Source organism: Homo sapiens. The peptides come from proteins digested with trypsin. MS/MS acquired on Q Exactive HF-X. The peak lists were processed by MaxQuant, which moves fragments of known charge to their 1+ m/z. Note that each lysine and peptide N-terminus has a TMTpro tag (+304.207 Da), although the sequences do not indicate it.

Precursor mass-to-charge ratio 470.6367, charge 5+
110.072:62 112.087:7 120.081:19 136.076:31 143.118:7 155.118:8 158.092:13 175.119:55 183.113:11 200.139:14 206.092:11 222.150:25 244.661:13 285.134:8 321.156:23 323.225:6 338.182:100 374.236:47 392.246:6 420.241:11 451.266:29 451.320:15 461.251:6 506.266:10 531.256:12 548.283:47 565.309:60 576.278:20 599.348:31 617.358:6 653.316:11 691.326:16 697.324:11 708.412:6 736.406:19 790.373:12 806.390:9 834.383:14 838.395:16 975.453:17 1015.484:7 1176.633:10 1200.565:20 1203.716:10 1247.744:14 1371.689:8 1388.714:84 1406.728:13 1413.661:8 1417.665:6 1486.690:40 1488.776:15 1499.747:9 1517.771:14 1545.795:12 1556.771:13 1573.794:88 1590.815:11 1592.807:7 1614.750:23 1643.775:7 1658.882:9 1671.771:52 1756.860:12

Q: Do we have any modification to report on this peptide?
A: Yes. Present: phosphorylation on S1.

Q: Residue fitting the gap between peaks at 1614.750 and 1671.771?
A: The spacing comes out at 57.021. That corresponds to glycine (G), residue mass 57.021.

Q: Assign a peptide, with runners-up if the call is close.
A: S[Phospho]PQHFHRPDQGINIYR
Est. probability: 0.99

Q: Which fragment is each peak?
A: 110.072 -> imm. H | 112.087 -> imm. R-17 | 120.081 -> imm. F | 136.076 -> imm. Y | 158.092 -> y1-17 | 175.119 -> y1 | 285.134 -> int. HF | 321.156 -> y2-17 | 338.182 -> y2 | 451.266 -> y3 | 548.283 -> y4-17 | 565.309 -> y4 | 599.348 -> b3-98 | 697.324 -> b3 | 736.406 -> b4-98 | 806.390 -> a4 | 834.383 -> b4 | 1176.633 -> b7-98 | 1388.714 -> b9-98 | 1486.690 -> b9 | 1573.794 -> b11-98 | 1614.750 -> b10 | 1643.775 -> a11 | 1671.771 -> b11